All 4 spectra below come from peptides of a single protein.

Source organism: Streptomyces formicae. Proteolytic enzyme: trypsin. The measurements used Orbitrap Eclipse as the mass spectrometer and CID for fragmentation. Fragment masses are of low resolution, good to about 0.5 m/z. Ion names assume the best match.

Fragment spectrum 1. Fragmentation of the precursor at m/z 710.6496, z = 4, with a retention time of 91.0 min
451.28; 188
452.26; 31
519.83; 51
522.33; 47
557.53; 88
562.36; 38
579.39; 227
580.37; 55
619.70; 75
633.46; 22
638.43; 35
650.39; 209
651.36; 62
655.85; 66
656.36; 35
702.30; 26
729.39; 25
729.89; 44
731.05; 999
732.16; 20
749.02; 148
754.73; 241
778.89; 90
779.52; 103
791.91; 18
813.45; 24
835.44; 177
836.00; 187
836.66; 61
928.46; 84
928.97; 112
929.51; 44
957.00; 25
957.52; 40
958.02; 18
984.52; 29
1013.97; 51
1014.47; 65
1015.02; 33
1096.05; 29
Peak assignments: {"451.28": "y1", "579.39": "y2", "650.39": "y3", "984.52": "y6", "522.33": "b7++", "655.85": "b10++", "729.39": "b11++", "778.89": "b12++", "835.44": "b13++", "928.97": "b14++", "1013.97": "b16++", "731.05": "b17+++", "562.36": "y2-NH3", "452.26": "y1 isotope", "580.37": "y2 isotope", "651.36": "y3 isotope"}
Match: (tmtpro)-AVAERPDPAVFVLWGNYAQK(tmtpro)
Match confidence: 98%

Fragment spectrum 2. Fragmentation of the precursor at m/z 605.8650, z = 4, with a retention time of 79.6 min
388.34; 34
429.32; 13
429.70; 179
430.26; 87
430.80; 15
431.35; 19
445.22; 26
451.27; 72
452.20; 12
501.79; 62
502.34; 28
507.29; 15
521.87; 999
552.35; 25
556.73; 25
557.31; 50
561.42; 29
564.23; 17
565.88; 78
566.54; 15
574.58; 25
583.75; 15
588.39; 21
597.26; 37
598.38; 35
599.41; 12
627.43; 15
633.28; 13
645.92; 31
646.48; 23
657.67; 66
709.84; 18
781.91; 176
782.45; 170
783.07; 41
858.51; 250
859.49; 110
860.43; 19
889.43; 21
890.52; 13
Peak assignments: {"451.27": "y1", "858.51": "y4", "429.70": "y4++", "645.92": "y5++", "889.43": "b6", "445.22": "b6++", "501.79": "b7++", "565.88": "b8++", "781.91": "b9++", "452.20": "y1 isotope", "859.49": "y4 isotope", "890.52": "b6 isotope"}
Match: (tmtpro)-GVLGEELQK(tmtpro)PYFK(tmtpro)
Match confidence: 99%

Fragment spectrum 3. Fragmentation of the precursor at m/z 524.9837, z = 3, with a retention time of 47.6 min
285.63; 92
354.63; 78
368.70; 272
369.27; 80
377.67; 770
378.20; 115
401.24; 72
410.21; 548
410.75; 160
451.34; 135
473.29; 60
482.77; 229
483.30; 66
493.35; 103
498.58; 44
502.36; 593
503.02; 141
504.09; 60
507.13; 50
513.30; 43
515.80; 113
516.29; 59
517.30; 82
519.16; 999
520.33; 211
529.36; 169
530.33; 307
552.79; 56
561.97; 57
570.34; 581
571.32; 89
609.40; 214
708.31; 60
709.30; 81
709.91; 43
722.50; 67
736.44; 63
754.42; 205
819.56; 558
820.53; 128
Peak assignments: {"451.34": "y1", "609.40": "y3", "722.50": "y4", "819.56": "y5", "410.21": "y5++", "502.36": "y7++", "570.34": "b3", "285.63": "b3++", "754.42": "b5", "377.67": "b5++", "482.77": "b7++", "401.24": "y5-H2O++", "493.35": "y7-H2O++", "736.44": "b5-H2O", "368.70": "b5-H2O++", "517.30": "b8-H2O++", "552.79": "b9-H2O++", "519.16": "precursor-H2O+++", "571.32": "b3 isotope", "820.53": "y5 isotope"}
Match: (tmtpro)-GAHPSPLSAK(tmtpro)
Match confidence: 99%

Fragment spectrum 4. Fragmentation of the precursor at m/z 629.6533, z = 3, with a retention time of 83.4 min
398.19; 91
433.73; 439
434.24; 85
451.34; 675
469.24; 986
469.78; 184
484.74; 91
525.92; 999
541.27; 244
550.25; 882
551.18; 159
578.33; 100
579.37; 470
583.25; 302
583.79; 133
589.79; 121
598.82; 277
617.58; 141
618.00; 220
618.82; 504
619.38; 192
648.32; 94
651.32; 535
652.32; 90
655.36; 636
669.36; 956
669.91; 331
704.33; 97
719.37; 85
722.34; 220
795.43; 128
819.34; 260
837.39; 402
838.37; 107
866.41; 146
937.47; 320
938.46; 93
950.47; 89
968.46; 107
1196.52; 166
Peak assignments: {"550.25": "y4", "651.32": "y5", "722.34": "y6", "837.39": "y7", "950.47": "y8", "669.91": "y12++", "648.32": "b3", "795.43": "b4", "398.19": "b4++", "866.41": "b5", "937.47": "b6", "525.92": "b7++", "583.25": "b8++", "618.82": "b9++", "669.36": "b10++", "704.33": "y6-H2O", "819.34": "y7-H2O", "551.18": "y4 isotope", "652.32": "y5 isotope", "838.37": "y7 isotope", "938.46": "b6 isotope"}
Match: (tmtpro)-DEVFAALDATPYDR
Match confidence: 99%

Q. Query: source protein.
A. Uracil-DNA glycosylase (ung, A0A291Q3N1).

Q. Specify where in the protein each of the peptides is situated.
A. GVLGEELQKPYFK (13-25), DEVFAALDATPYDR (45-58), AVAERPDPAVFVLWGNYAQK (153-172), GAHPSPLSAK (187-196).

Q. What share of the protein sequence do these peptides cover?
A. The sequence coverage is 57 of 227 residues, equal to 25%.